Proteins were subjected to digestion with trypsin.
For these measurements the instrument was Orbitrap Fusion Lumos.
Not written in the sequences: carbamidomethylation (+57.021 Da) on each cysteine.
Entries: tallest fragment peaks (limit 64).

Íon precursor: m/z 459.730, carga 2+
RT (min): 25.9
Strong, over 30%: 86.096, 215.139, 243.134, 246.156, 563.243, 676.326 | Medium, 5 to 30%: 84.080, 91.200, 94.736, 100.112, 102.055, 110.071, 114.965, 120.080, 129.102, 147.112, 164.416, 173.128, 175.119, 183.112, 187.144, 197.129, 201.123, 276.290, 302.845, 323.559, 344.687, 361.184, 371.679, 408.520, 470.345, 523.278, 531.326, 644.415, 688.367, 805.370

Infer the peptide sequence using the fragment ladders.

The precursor at m/z 459.730 with charge 2+ has a neutral mass of 917.445 Da.

Reading the y ions from the C-terminus, with water plus a proton (19.018) as the start:
y1 175.119: +156.101 = R
y2 246.156: +71.037 = A
y3 361.184: +115.028 = D
y5 563.243: +202.059 = a gap that fits A + M, or D + S (order open)
y6 676.326: +113.083 = L/I
y7 805.370: +129.044 = E
Spacing between the final y ion and MH+: 113.08 = L/I

From these steps alone: LEL(202.059 Da)DAR. Any L could be I.

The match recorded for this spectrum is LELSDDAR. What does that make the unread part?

- SD: calculated 202.059, observed 202.059
Peptide mass: 917.445 Da (calculated).

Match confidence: 99%
Peaks accounted for: 86.096 imm. L/I, 102.055 imm. E, 173.128 internal-LS-CO, 175.119 y1, 183.112 internal-LS-H2O, 201.123 internal-LS, 215.139 a2, 243.134 b2, 246.156 y2, 361.184 y3, 563.243 y5, 676.326 y6, 805.370 y7